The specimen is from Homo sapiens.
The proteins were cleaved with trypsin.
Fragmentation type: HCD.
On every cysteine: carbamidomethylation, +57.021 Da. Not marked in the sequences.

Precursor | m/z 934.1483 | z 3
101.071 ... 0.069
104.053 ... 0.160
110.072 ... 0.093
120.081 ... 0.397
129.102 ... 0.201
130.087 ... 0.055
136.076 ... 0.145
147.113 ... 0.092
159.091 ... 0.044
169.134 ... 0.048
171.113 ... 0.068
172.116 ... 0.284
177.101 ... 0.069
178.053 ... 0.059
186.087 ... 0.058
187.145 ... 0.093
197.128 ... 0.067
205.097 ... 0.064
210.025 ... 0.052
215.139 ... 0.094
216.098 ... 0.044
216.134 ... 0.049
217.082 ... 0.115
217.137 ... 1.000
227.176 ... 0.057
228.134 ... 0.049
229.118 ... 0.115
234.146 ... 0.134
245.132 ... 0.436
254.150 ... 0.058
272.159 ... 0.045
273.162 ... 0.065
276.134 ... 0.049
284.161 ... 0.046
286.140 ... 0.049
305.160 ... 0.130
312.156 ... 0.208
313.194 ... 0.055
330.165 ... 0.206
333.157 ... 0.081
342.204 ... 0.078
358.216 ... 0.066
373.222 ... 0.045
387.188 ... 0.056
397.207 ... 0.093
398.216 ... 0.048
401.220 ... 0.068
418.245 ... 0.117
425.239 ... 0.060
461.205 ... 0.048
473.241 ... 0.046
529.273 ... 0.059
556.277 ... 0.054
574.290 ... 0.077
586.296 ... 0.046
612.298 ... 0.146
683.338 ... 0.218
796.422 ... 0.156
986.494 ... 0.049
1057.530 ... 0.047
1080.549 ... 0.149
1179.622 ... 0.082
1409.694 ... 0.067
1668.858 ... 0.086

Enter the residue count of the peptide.
Its length is 26 residues.

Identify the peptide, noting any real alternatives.
MILDTLGAGFLGTTTEVFHIASQYSK (prob. 99%)

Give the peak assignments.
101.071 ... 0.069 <immonium Q>
104.053 ... 0.160 <immonium M>
110.072 ... 0.093 <immonium H>
120.081 ... 0.397 <immonium F>
129.102 ... 0.201 <y1-H2O>
130.087 ... 0.055 <y1-NH3>
136.076 ... 0.145 <immonium Y>
147.113 ... 0.092 <y1>
159.091 ... 0.044 <unassigned>
169.134 ... 0.048 <unassigned>
171.113 ... 0.068 <int(LG)>
172.116 ... 0.284 <unassigned>
177.101 ... 0.069 <int(GF-CO)>
178.053 ... 0.059 <unassigned>
186.087 ... 0.058 <int(GAG)>
187.145 ... 0.093 <int(TL-CO)>
197.128 ... 0.067 <int(TL-H2O)>
205.097 ... 0.064 <int(GF)>
210.025 ... 0.052 <unassigned>
215.139 ... 0.094 <int(TL)>
216.098 ... 0.044 <int(SQ)>
216.134 ... 0.049 <y2-H2O>
217.082 ... 0.115 <int(DT)>
217.137 ... 1.000 <a2>
227.176 ... 0.057 <int(IL)>
228.134 ... 0.049 <unassigned>
229.118 ... 0.115 <int(LD)>
234.146 ... 0.134 <y2>
245.132 ... 0.436 <b2>
254.150 ... 0.058 <int(TLG-H2O)>
272.159 ... 0.045 <int(TLG)>
273.162 ... 0.065 <unassigned>
276.134 ... 0.049 <int(AGF)>
284.161 ... 0.046 <unassigned>
286.140 ... 0.049 <unassigned>
305.160 ... 0.130 <unassigned>
312.156 ... 0.208 <int(LDT-H2O)>
313.194 ... 0.055 <unassigned>
330.165 ... 0.206 <int(LDT)>
333.157 ... 0.081 <int(GAGF)>
342.204 ... 0.078 <int(ILD)>
358.216 ... 0.066 <b3>
373.222 ... 0.045 <unassigned>
387.188 ... 0.056 <int(DTLG)>
397.207 ... 0.093 <y3>
398.216 ... 0.048 <int(FHI)>
401.220 ... 0.068 <unassigned>
418.245 ... 0.117 <unassigned>
425.239 ... 0.060 <unassigned>
461.205 ... 0.048 <unassigned>
473.241 ... 0.046 <b4>
529.273 ... 0.059 <unassigned>
556.277 ... 0.054 <b5-H2O>
574.290 ... 0.077 <b5>
586.296 ... 0.046 <unassigned>
612.298 ... 0.146 <y5>
683.338 ... 0.218 <y6>
796.422 ... 0.156 <y7>
986.494 ... 0.049 <unassigned>
1057.530 ... 0.047 <y20^2>
1080.549 ... 0.149 <y9>
1179.622 ... 0.082 <y10>
1409.694 ... 0.067 <y12>
1668.858 ... 0.086 <unassigned>

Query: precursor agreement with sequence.
Calculated m/z 934.1457 implies an error of +2.8 ppm.

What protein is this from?
Cis-aconitate decarboxylase (ACOD1, A6NK06), residues 33 to 58.

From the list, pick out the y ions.
y1, y2, y3, y5, y6, y7, y9, y10, y12 and y20.